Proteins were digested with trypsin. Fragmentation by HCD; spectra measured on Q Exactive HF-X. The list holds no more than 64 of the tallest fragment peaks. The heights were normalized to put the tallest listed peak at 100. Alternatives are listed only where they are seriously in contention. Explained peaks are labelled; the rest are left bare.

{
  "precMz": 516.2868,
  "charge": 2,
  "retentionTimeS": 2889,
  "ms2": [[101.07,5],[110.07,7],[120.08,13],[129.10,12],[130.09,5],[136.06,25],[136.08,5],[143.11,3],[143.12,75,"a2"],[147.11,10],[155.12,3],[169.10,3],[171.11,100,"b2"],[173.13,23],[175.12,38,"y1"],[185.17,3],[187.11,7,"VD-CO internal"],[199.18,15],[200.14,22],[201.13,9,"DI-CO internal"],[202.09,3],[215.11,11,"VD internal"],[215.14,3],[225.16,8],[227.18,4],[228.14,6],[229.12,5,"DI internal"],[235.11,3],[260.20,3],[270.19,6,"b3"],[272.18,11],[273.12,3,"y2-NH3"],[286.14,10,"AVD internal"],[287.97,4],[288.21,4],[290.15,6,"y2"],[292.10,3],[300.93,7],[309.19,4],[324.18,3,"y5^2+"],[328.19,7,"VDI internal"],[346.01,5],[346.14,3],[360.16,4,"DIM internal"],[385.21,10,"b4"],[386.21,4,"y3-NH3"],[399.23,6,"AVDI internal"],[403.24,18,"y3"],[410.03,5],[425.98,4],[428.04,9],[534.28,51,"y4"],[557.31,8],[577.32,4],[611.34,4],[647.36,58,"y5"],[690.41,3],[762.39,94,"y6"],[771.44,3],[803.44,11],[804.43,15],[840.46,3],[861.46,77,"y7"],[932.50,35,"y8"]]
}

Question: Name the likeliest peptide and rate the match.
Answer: VAVDIMIDR
Assignment confidence: firm

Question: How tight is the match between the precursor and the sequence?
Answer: The theoretical m/z is 516.2813, which gives an error of +10.6 ppm.

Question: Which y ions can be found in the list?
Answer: y1, y2, y3, y4, y5, y6, y7 and y8.

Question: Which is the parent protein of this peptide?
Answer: HlyC/CorC family transporter (KII88_06405, A0AB35G0N2, Leuconostoc gelidum), residues 219 to 227; number of other genes with the same peptide: 1.